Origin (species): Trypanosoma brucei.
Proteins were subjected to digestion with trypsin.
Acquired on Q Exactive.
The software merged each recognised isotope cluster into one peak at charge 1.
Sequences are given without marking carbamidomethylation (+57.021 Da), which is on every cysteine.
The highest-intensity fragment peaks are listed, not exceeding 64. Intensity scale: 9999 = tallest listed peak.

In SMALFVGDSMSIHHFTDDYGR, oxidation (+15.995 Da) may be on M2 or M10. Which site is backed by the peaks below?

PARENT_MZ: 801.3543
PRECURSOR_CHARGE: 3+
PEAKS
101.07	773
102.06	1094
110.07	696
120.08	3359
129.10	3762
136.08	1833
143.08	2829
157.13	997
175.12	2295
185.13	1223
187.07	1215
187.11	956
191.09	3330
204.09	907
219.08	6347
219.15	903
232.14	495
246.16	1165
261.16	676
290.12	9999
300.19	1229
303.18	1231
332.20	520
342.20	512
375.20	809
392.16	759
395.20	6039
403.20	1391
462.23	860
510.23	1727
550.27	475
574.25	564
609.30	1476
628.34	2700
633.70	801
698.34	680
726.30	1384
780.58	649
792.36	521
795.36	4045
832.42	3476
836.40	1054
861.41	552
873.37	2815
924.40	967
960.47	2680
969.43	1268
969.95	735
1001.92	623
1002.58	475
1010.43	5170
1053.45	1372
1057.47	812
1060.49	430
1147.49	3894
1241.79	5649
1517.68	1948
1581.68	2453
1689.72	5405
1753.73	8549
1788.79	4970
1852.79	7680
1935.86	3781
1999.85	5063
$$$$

What is seen for b_3 at 290.12, y_15 at 1753.73 and y_16 at 1852.79 fits M10 and does not fit M2. M10 bears the modification, and the peptide is SMALFVGDSM[+15.9949]SIHHFTDDYGR.

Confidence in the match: very high, 99%
Fragment ions: {"175.12": "y_1", "232.14": "y_2", "395.20": "y_3", "510.23": "y_4", "726.30": "y_6", "873.37": "y_7", "1010.43": "y_8", "1147.49": "y_9", "574.25": "y_9^2", "1581.68": "y_13", "1753.73": "y_15", "1852.79": "y_16", "1999.85": "y_17", "219.08": "b_2", "290.12": "b_3", "403.20": "b_4", "550.27": "b_5", "1517.68": "y_13-CH4SO", "1689.72": "y_15-CH4SO", "1788.79": "y_16-CH4SO", "1935.86": "y_17-CH4SO", "191.09": "a_2", "375.20": "a_4", "157.13": "int AL-CO", "185.13": "int AL", "261.16": "int LF", "332.20": "int ALF", "110.07": "imm(H)", "120.08": "imm(F)", "136.08": "imm(Y)"}